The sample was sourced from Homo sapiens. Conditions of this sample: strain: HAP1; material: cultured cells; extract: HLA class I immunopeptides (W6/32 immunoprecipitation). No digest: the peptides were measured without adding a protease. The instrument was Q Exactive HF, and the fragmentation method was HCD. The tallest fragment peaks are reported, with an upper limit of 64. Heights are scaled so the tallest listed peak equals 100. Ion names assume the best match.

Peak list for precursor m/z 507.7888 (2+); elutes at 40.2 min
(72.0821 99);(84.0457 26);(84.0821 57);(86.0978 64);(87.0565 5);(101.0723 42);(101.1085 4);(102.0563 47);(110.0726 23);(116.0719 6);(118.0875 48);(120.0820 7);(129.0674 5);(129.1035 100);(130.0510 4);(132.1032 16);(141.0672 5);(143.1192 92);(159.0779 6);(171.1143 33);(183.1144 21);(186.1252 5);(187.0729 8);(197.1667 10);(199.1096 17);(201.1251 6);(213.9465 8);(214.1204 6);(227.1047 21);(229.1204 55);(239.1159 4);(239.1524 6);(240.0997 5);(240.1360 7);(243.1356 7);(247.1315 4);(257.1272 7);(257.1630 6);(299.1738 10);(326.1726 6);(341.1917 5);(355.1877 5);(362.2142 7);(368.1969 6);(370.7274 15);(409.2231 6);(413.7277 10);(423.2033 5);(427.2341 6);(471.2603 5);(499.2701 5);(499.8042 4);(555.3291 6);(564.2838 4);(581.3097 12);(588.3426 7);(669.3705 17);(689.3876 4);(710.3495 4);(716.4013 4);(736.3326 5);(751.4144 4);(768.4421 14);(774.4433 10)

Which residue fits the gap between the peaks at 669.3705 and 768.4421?
The residue mass of valine (V) is 99.0684, which matches the gap of 99.0716.

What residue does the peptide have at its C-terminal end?
Valine, written V.

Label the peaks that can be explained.
118.0875 = y_1, 247.1315 = y_2, 588.3426 = y_5, 716.4013 = y_6, 171.1143 = b_2, 299.1738 = b_3, 427.2341 = b_4, 555.3291 = b_5, 669.3705 = b_6, 768.4421 = b_7, 229.1204 = y_2-H2O, 413.7277 = y_7-H2O++, 409.2231 = b_4-H2O, 751.4144 = b_7-NH3, 143.1192 = a_2, 499.2701 = parent-NH3++, 186.1252 = int(NV-CO), 214.1204 = int(NV), 257.1272 = int(QQ), 257.1630 = int(QK), 471.2603 = int(KNVE), 72.0821 = Imm-V, 84.0457 = Imm-E-H2O, 84.0821 = Imm-K-NH3, 86.0978 = Imm-L/I, 87.0565 = Imm-N, 101.0723 = Imm-Q, 101.1085 = Imm-K, 102.0563 = Imm-E

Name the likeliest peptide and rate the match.
GLQQKNVEV
Confidence: 99%
Alternatives: none

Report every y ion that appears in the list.
y1, y2, y5 and y6.

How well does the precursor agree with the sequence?
The m/z calculates to 507.7826, so the error is +12.3 ppm.

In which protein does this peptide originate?
Mortality factor 4-like protein 1 (MORF4L1, Q9UBU8), residues 139 to 147.

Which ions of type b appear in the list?
b2, b3, b4, b5, b6 and b7.